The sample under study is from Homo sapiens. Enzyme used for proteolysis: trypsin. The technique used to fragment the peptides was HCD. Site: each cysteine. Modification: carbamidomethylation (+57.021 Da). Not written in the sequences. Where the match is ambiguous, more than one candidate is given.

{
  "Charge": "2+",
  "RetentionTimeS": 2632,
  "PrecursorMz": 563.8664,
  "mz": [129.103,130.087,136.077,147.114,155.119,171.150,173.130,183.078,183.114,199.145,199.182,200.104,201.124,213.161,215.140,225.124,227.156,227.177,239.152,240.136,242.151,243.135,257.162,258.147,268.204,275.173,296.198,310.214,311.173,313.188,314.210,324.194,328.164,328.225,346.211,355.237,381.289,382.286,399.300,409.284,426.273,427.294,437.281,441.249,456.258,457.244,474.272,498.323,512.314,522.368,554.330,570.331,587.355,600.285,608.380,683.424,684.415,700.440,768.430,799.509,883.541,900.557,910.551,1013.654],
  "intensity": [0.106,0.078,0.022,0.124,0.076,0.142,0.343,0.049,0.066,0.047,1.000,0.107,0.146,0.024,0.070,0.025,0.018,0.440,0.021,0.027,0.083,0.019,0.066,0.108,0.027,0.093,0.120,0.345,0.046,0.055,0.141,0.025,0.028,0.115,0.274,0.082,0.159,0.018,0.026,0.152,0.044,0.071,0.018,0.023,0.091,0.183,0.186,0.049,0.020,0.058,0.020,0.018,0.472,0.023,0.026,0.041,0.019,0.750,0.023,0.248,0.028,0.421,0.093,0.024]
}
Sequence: LLTVLLQAQK (99%)
Mods: none
Calculated mass: 1125.7121 Da
Mass error: +5.4 ppm
Intensity explained: 87%
Backbone bonds with an ion: 8 of 9
Source protein: Oxaloacetate tautomerase FAHD2A, mitochondrial (FAHD2A, Q96GK7)
Residues: 9-18
Species: Homo sapiens
Residues whose order the peaks leave open: none
Peaks accounted for:
y1-H2O 129.103
y1-NH3 130.087
y1 147.114
internal TV-CO 173.130
internal TV-H2O 183.114
a2 199.182
internal QA 200.104
internal TV 201.124
internal VL 213.161
internal LT 215.140
b2 227.177
internal LQ 242.151
y2-H2O 257.162
y2-NH3 258.147
y2 275.173
internal LTV-H2O 296.198
b3-H2O 310.214
internal LQA 313.188
internal LTV 314.210
internal QAQ 328.164
b3 328.225
y3 346.211
internal LLQ 355.237
a4 399.300
b4-H2O 409.284
internal LLQA 426.273
b4 427.294
internal LQAQ 441.249
y4-H2O 456.258
y4-NH3 457.244
y4 474.272
y9-H2O 2+ 498.323
b5-H2O 522.368
y5-NH3 570.331
y5 587.355
y6 700.440
y7 799.509
y8 900.557